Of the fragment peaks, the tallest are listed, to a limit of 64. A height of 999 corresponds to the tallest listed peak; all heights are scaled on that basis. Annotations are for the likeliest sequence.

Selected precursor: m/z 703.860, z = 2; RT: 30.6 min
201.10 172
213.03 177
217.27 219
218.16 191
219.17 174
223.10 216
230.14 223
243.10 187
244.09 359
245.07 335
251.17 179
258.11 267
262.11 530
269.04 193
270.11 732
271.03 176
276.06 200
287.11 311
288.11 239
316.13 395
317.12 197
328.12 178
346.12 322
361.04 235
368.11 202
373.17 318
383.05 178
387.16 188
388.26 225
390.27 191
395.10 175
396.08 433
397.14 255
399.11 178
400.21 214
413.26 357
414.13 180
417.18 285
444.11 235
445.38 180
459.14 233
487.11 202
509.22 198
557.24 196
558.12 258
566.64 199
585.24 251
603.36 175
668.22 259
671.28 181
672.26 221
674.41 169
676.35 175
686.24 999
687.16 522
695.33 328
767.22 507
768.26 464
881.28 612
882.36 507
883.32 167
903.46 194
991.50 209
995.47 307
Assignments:
m/z 767.22: y6
m/z 881.28: y7
m/z 276.06: b2
m/z 413.26: b3
m/z 270.11: y2-H2O
m/z 258.11: b2-H2O
m/z 395.10: b3-H2O
m/z 396.08: b3-NH3
m/z 509.22: b4-NH3
Likeliest peptide: QFHINPNHMLR [very likely]
Formula: C62H95N21O15S; Explained intensity: 20%; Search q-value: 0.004; Species: Bacillus subtilis; Neutral mass: 1405.705 Da

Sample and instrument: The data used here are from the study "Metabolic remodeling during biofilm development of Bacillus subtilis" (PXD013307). Species of origin: Bacillus subtilis subsp. subtilis NCIB 3610 = ATCC 6051 = DSM 10. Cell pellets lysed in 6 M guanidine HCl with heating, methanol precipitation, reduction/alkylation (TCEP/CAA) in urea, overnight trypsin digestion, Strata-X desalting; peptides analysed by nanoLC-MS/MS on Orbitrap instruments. Sample details: strain: NCIB 3610; material: pellicle biofilm cells; time: 28 h. Digest: trypsin. The spectra were recorded with HCD fragmentation. Fragment tolerance: 0.5 m/z.